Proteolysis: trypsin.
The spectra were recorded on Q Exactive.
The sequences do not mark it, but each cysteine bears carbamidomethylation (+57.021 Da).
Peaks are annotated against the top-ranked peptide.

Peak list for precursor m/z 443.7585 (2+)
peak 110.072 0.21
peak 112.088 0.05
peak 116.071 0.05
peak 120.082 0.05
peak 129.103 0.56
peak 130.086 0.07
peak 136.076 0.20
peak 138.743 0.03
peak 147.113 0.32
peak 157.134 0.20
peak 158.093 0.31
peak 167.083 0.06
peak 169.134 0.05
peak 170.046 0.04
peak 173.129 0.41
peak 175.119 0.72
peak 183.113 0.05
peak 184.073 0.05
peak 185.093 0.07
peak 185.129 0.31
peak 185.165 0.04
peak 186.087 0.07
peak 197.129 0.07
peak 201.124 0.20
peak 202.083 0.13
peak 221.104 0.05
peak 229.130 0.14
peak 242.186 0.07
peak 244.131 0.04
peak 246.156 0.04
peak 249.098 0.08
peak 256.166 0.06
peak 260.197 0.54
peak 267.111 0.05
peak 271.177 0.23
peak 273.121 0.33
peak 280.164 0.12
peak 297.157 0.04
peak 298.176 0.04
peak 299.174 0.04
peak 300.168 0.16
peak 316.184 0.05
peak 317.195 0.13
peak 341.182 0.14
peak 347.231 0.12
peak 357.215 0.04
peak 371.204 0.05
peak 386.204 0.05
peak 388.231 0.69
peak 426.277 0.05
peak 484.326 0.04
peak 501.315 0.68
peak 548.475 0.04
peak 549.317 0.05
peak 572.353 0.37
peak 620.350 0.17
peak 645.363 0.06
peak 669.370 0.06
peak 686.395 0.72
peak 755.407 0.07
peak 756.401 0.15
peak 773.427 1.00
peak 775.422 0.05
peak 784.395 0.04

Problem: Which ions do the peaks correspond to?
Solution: 112.088: imm(R-NH3) | 157.134: internal AL-CO | 158.093: y1-NH3 | 173.129: a2 | 175.119: y1 | 183.113: b2-H2O | 184.073: internal SN-H2O | 185.129: internal AL | 186.087: internal NA | 201.124: b2 | 202.083: internal SN | 229.130: y2-NH3 | 246.156: y2 | 256.166: internal ALA | 273.121: internal SNA | 297.157: b3-H2O | 299.174: internal NAL | 300.168: y3-NH3 | 317.195: y3 | 371.204: y4-NH3 | 386.204: b4 | 388.231: y4 | 501.315: y5 | 572.353: y6 | 669.370: y7-NH3 | 686.395: y7 | 756.401: y8-NH3 | 773.427: y8

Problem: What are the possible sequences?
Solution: ISNALAAAR (confidence 99%)

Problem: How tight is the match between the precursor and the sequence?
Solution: The theoretical m/z is 443.7589, which gives an error of -0.9 ppm.

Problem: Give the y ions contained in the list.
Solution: y1, y2, y3, y4, y5, y6, y7 and y8.

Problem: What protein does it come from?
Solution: Cell wall biogenesis protein phosphatase Ssd1 (gul-1, Q1K842), residues 1203 to 1211.